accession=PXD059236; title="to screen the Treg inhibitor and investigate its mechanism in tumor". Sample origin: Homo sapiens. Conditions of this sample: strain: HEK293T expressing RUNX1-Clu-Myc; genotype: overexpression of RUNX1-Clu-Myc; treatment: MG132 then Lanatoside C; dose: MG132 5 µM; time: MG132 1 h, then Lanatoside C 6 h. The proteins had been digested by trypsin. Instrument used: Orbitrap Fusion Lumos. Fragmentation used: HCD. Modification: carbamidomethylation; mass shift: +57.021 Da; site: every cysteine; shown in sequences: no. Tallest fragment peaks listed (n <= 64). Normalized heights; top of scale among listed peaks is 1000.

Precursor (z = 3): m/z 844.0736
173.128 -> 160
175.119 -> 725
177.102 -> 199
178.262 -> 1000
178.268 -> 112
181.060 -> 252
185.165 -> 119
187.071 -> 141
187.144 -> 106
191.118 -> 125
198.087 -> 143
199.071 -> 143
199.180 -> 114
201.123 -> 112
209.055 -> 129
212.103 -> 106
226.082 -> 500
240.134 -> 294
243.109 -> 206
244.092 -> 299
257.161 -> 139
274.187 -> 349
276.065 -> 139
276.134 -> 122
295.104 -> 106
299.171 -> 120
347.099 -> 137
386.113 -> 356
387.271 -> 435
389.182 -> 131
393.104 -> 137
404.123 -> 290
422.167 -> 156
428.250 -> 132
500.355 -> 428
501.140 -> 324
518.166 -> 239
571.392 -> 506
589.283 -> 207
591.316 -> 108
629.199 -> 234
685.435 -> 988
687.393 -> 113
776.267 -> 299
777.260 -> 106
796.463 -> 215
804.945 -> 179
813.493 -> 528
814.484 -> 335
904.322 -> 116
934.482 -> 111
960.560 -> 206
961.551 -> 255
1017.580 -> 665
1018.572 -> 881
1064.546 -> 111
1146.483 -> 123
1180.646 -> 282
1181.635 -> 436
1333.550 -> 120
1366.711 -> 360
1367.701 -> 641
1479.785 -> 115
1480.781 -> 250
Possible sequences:
* QNCDQFEKLGEYGFQ(deam)NALIVR (confidence 25%)
* QNCDQ(deam)FEKLGEYGFQNALIVR (confidence 10%)
* Q(deam)NCDQFEKLGEYGFQNALIVR (confidence 5%)
* another sequence or form (confidence 60%)
Precursor neutral mass: 2529.199 Da
Identified fragments for the first candidate: 685.435 (y6+), 1018.572 (y9+), 175.119 (y1+), 1367.701 (y12+), 571.392 (y5+), 226.082 (b2-NH3+), 1181.635 (y10+), 387.271 (y3+), 500.355 (y4+), 386.113 (b3-NH3+), 274.187 (y2+), 814.484 (y7+), 501.140 (b4-NH3+), 244.092 (internal DQ), 776.267 (b6-NH3+), 404.123 (internal CDQ), 961.551 (y8+), 1480.781 (y13+), 518.166 (b4+), 629.199 (b5-NH3+), 243.109 (b2+), 804.945 (y14++), 187.071 (internal GE), 257.161 (y2-NH3+), 276.065 (internal CD), 428.250 (internal EKLG), 1146.483 (b9-NH3+), 276.134 (internal QF), 299.171 (internal NAL), 904.322 (b7-H2O+), 1064.546 (y18++), 934.482 (y16-NH3++), 591.316 (y10++)